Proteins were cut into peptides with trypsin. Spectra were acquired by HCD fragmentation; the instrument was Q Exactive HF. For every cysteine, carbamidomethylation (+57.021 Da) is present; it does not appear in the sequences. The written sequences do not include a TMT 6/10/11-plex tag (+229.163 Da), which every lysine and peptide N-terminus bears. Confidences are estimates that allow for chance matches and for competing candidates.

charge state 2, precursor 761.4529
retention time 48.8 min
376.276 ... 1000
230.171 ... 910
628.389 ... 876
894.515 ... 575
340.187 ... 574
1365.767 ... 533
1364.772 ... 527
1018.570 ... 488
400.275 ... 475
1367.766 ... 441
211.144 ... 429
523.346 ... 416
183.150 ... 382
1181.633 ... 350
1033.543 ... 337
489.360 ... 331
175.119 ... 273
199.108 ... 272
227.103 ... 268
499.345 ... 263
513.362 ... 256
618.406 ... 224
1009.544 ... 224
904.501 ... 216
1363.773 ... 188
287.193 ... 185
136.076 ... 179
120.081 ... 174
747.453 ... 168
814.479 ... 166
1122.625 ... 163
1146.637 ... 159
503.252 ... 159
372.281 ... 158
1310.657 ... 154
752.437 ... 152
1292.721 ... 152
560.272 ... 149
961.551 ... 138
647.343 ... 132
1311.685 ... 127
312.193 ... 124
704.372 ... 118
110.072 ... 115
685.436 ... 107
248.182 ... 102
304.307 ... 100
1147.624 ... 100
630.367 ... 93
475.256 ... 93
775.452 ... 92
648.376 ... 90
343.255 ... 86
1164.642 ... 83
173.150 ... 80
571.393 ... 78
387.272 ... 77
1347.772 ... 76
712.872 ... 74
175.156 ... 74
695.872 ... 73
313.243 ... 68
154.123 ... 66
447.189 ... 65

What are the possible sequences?
GLLDFEEIK (prob. 99%)

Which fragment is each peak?
ion	m/z
immonium F	120.081
tag ion	230.171
b1	287.193
a2	372.281
y1	376.276
b2	400.275
y2	489.360
b3	513.362
y3	618.406
b4	628.389
y4	747.453
b5	775.452
y5	894.515
b6	904.501
y6	1009.544
b7	1033.543
y7	1122.625
b8	1146.637